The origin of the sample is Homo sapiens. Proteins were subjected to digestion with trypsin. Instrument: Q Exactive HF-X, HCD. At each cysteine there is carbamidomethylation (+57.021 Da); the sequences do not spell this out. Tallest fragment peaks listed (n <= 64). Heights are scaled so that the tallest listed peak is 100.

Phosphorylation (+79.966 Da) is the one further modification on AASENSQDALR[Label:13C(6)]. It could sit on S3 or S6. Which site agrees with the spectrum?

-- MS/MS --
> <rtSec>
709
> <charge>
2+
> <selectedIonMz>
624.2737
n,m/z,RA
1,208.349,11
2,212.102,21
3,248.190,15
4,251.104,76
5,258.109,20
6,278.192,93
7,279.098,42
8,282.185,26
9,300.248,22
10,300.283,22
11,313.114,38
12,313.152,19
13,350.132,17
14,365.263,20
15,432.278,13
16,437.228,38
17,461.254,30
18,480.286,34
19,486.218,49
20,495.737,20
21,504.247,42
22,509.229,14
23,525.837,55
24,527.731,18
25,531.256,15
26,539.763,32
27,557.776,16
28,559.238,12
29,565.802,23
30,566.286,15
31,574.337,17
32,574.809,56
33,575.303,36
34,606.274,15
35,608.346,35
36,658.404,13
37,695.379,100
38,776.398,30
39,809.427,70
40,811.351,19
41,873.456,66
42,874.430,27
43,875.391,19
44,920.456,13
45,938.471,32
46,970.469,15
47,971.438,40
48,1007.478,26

Position of the modification: S3. Written out: AAS[Phospho]ENSQDALR[Label:13C(6)]. y6 at 695.379, y7 at 809.427 and y8 at 938.471 can be matched with the modification on S3, but not with it on S6.

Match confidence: confident
Fragment annotation: y6 695.379, y7 809.427, y9-H3PO4++ 504.247, y5 608.346, y4 480.286, y10-H3PO4++ 539.763, y8 938.471, y9-H3PO4 1007.478, b3-H3PO4 212.102, y3 365.263, y8-H2O 920.456